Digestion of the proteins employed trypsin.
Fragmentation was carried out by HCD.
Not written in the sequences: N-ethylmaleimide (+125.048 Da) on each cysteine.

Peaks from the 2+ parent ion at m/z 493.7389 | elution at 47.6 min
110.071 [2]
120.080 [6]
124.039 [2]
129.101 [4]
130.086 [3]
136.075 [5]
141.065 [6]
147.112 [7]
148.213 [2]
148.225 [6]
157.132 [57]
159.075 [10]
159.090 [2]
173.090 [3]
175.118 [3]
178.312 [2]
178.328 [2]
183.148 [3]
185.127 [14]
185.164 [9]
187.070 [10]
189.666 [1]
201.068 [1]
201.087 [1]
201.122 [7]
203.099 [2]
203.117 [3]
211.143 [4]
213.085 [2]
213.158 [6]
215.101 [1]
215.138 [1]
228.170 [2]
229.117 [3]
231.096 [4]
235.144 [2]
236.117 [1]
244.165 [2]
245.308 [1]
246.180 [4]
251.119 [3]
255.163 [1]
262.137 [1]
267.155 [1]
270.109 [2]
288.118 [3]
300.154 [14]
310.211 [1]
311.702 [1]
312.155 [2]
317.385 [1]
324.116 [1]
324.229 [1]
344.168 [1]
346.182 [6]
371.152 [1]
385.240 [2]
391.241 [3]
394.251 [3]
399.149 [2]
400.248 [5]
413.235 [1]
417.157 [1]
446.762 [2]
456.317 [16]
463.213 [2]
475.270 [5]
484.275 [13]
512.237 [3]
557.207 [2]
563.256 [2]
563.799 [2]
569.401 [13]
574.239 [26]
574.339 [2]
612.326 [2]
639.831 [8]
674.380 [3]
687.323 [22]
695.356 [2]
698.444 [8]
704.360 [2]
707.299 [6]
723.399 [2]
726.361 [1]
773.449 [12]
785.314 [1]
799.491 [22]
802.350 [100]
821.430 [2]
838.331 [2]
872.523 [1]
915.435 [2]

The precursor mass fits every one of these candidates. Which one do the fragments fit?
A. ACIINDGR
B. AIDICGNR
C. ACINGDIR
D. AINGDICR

(B)
Looking at matched b and y ions, we get 2 for A, 10 for B, 2 for C and 4 for D.

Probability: 99%
Matched peaks: 175.118 y1 +R | 346.182 y3 +GN | 574.239 y4 +C | 687.323 y5 +I | 344.168 y5++ | 802.350 y6 +D | 915.435 y7 +I | 185.127 b2 +AI | 300.154 b3 +D | 413.235 b4 +I | 557.207 y4-NH3 | 785.314 y6-NH3 | 157.132 a2 | 385.240 a4 | 201.122 int ID-CO | 229.117 int ID
Probable second peptide in the scan: GETELPIVK, 2+, precursor 493.28. Ions: 147.112 y1 | 187.070 b2 | 246.180 y2 | 288.118 b3 | 456.317 y4 | 569.401 y5 | 698.444 y6 | 799.491 y7